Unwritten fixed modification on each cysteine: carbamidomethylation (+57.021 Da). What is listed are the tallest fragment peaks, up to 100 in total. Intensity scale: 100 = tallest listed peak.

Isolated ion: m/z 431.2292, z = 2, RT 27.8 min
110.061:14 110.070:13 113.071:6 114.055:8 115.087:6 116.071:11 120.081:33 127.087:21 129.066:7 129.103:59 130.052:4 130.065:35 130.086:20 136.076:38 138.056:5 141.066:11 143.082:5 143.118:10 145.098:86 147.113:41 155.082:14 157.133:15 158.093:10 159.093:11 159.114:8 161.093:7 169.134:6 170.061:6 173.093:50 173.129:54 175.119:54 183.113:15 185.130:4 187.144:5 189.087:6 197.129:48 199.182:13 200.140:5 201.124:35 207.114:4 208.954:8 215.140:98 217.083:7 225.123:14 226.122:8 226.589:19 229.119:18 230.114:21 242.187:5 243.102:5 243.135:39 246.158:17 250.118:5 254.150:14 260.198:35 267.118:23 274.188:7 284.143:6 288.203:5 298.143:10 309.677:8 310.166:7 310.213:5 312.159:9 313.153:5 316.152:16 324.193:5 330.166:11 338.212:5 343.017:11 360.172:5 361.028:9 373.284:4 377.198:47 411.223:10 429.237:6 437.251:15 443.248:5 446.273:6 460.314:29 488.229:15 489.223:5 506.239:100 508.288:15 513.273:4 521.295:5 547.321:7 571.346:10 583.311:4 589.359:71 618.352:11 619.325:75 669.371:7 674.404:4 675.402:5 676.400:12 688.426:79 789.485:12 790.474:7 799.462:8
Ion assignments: y1-NH3 158.093; y1 175.119; a2 215.140; b2-H2O 225.123; b2 243.135; y2 246.158; y5++ 310.166; b3-H2O 338.212; y3-NH3 360.172; y3 377.198; y4-H2O 488.229; y4 506.239; y5 619.325
Sequences that fit:
* ELIEMAR (98%)
Calculated mass: 860.4426 Da
Error: +1.5 ppm
Share of listed intensity explained: 26%
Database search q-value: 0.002
Observed mass: 860.444 Da
Residues whose order the peaks leave open: E1-L2

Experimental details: The sample originates from Arabidopsis thaliana. Sample details: strain: Col-0; genotype: wild type; treatment: 15N metabolic labelling. The protease here was trypsin. The measurements used Orbitrap Exploris 240 as the mass spectrometer and HCD for fragmentation.